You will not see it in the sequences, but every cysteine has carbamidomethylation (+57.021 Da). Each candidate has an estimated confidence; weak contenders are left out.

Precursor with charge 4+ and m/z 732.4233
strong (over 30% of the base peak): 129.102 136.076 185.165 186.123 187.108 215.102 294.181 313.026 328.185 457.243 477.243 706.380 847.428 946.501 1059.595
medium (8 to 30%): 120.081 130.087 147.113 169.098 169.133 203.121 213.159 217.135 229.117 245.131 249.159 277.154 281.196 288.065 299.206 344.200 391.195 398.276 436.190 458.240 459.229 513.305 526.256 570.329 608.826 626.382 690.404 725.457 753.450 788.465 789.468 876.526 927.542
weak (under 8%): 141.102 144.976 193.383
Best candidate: GKIVDLVSELKKDVLMVLVNYIYFK (near certain, 99%)
Chemical formula: C139H228N30O36S
Calculated monoisotopic mass: 2925.6653 Da
Matched intensity: 75%
Bond coverage: 13 of 24
Peak annotations: 120.081 (imm(F)), 129.102 (y1-H2O), 130.087 (y1-NH3), 136.076 (imm(Y)), 141.102 (b3-H2O²⁺), 147.113 (y1), 169.098 (b2-NH3), 185.165 (int(IV-CO)), 186.123 (b2), 187.108 (int(VS)), 213.159 (int(IV)), 215.102 (int(VD)), 217.135 (int(LM-CO)), 229.117 (int(DL)), 245.131 (int(LM)), 277.154 (y2-NH3), 281.196 (b3-H2O), 294.181 (y2), 299.206 (b3), 328.185 (int(IVD)), 344.200 (int(VLM)), 391.195 (int(NYI)), 398.276 (b4), 457.243 (y3), 459.229 (int(DVLM)), 513.305 (b5), 570.329 (y4), 626.382 (b6), 725.457 (b7), 847.428 (y6), 946.501 (y7), 1059.595 (y8)

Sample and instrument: This one is from Homo sapiens. Proteolysis was carried out with trypsin. Note that fragmentation was by HCD.